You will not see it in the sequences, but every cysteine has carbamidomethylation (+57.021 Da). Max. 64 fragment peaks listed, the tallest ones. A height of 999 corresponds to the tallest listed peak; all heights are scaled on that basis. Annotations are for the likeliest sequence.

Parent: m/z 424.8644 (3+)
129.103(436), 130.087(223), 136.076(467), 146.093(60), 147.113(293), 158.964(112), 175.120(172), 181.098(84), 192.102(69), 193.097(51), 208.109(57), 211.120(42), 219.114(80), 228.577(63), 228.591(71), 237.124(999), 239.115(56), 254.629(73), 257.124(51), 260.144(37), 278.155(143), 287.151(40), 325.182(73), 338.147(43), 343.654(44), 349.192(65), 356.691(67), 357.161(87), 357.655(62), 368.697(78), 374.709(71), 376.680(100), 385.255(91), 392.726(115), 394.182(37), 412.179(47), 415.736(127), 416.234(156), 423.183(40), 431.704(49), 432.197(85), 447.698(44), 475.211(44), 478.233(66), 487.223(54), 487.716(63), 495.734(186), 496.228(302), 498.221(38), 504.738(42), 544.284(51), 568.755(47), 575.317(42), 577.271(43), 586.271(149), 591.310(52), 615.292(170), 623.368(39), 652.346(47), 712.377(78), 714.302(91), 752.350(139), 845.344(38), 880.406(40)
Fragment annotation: {"129.103": "y1-18", "130.087": "y1-17", "136.076": "Imm-Y", "147.113": "y1", "237.124": "a2", "257.124": "internal-QQ", "260.144": "y2-18", "278.155": "y2", "338.147": "internal-HEA", "349.192": "y3", "376.680": "y6^2+", "394.182": "internal-QQH", "431.704": "y7-18^2+", "432.197": "y7-17^2+", "478.233": "y4", "495.734": "y8-18^2+", "496.228": "y8-17^2+", "498.221": "b8^2+", "504.738": "y8^2+", "577.271": "y9-18^2+", "586.271": "y9^2+", "615.292": "y5", "752.350": "y6", "880.406": "y7"}
Matches:
#1 TYQQHHEAMK - 99%
Modifications: none
Molecular formula: C54H81N17O17S
Monoisotopic mass: 1271.5717 Da
Mass error: -0.3 ppm
Bonds covered: 9 of 9
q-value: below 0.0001
Source protein: Centrosomal protein of 152 kDa (CEP152, O94986)
Protein's organism: Homo sapiens
Measured neutral mass: 1271.571 Da
Residues whose order the peaks leave open: none

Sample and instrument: This one is from Homo sapiens. Recorded for this sample: material: stress granule immunoprecipitate; genotype: FUS P525L; treatment: anti-GFP pull-down (GFP-G3BP1); stress: sodium arsenite 0.5 mM. The enzyme used for digestion was trypsin. Acquired on Orbitrap Exploris 480 with HCD.